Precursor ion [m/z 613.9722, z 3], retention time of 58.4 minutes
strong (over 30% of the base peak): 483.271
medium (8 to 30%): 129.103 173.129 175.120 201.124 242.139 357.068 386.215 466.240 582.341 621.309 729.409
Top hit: MPNQTSFSFAFVPPNR [good]
PTMs: none | Theoretical neutral mass: 1838.8774 Da | Bond coverage: 5 of 15 | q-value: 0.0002 | Protein match: Uncharacterized protein (DDB_G0284741, Q54P80) | Location: 679-694 | Species: Dictyostelium discoideum | Order taken from the database: M1-A10, P14-N15
Ion assignments:
175.12,y1
242.14,y4^2
386.22,y3
466.24,y4-NH3
483.27,y4
582.34,y5
729.41,y6

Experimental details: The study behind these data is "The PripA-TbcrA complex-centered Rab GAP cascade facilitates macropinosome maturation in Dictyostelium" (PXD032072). Origin (species): Dictyostelium discoideum. Cleavage enzyme: trypsin. Peptides were fragmented with HCD and the spectra were recorded on Q Exactive.